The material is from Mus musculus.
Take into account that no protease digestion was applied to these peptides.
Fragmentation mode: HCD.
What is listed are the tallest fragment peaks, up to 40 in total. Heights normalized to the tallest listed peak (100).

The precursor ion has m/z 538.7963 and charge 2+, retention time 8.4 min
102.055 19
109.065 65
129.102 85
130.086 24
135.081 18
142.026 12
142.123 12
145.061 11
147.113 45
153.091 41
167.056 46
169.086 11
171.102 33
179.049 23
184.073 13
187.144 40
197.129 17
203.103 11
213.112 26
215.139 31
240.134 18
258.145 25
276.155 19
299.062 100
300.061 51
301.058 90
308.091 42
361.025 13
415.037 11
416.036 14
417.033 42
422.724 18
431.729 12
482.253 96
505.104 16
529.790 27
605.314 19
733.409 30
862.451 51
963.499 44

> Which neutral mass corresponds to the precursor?
Subtract 1.00728 from the m/z and multiply the result by 2: 1075.578 Da.

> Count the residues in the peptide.
9 residues in total.

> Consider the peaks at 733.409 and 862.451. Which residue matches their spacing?
The residue mass of glutamate (E) is 129.043, which matches the gap of 129.042.

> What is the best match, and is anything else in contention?
* ITEKETVEK: confident, 99%

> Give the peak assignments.
* 147.113 = y1
* 276.155 = y2
* 605.314 = y5
* 733.409 = y6
* 862.451 = y7
* 431.729 = y7++
* 963.499 = y8
* 482.253 = y8++
* 215.139 = b2
* 129.102 = y1-H2O
* 130.086 = y1-NH3
* 258.145 = y2-H2O
* 422.724 = y7-H2O++
* 197.129 = b2-H2O
* 187.144 = a2
* 529.790 = precursor-H2O++
* 102.055 = Imm-E